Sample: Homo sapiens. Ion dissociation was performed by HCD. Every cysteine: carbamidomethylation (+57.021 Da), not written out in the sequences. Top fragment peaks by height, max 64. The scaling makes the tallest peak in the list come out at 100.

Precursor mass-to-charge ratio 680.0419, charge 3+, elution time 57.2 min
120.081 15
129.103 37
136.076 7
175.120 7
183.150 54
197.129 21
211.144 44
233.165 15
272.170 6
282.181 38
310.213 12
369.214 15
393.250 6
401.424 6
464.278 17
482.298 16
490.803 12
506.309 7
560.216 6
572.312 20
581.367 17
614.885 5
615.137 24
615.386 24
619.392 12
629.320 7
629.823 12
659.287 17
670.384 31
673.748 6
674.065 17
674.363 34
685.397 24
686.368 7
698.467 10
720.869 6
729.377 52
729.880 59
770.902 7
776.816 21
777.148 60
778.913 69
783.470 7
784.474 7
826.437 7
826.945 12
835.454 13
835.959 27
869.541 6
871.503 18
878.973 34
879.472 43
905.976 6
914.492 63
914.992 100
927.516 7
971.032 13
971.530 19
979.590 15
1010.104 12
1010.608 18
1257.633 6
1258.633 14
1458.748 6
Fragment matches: 175.120 = y1; 506.309 = y4; 619.392 = y5; 927.516 = y8; 1257.633 = y11; 629.320 = y11++; 729.377 = y13++; 778.913 = y14++; 835.454 = y15++; 878.973 = y16++; 914.492 = y17++; 971.032 = y18++; 211.144 = b2; 282.181 = b3; 369.214 = b4; 482.298 = b5; 581.367 = b6; 720.869 = y13-NH3++; 826.945 = y15-NH3++; 905.976 = y17-NH3++; 183.150 = a2; 674.363 = precursor-NH3+++; 120.081 = Imm-F; 729.880 = y13++ 13C; 879.472 = y16++ 13C; 914.992 = y17++ 13C; 971.530 = y18++ 13C
Assignment: PLASLVSINTDNGHLFALR, 0.99
Modifications: none | Calculated monoisotopic mass: 2037.1007 Da | Precursor mass error: +1.5 ppm | Measured neutral mass: 2037.104 Da | Residues whose order the peaks leave open: S7-I8, N9-D11, N12-H14, F16-L18